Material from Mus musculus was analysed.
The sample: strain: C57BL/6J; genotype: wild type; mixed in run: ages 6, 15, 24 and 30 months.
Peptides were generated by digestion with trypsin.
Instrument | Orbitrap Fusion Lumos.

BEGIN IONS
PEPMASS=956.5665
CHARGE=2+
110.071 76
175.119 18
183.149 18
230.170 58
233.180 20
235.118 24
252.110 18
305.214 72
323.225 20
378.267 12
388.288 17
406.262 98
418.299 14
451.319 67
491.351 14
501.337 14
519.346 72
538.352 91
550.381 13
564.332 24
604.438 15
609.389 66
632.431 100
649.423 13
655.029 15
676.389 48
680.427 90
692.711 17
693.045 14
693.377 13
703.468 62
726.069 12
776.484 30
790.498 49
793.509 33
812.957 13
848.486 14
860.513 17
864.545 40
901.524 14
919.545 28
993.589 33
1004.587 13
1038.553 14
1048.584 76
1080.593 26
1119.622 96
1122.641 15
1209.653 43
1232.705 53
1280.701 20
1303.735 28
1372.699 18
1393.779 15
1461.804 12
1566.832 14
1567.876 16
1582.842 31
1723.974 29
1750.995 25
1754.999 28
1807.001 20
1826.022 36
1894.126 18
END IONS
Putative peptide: [TMTpro]-TLLASEEAIAASK[TMTpro]
How sure: very high
PTMs: a TMTpro tag on the N-terminus and a TMTpro tag on K13
Chemical formula: C72[13C]14H148N16[15N]4O27
Monoisotopic mass: 1911.1174 Da
Precursor error: +0.6 ppm
Intensity explained: 61%
Bonds covered: 12 of 12
From protein: Myomesin-1 (Myom1, Q62234)
Position in protein: 181-193
Species: Mus musculus
Neutral mass: 1911.118 Da
Order not fixed by the main ion series: none
Interpreted peaks: 632.431 -> b3 | 406.262 -> b1 | 1119.622 -> b8 | 538.352 -> y2 | 680.427 -> y4 | 1048.584 -> b7 | 305.214 -> cleaved tag | 519.346 -> b2 | 451.319 -> y1 | 609.389 -> y3 | 703.468 -> b4 | 1232.705 -> b9 | 790.498 -> b5 | 864.545 -> y6 | 993.589 -> y7 | 793.509 -> y5 | 776.484 -> y5-NH3 | 1303.735 -> b10 | 919.545 -> b6 | 1280.701 -> y10 | 1122.641 -> y8 | 1393.779 -> y11 | 604.438 -> a3 | 501.337 -> b2-H2O | 491.351 -> a2 | 901.524 -> b6-H2O | 378.267 -> a1 | 1461.804 -> b12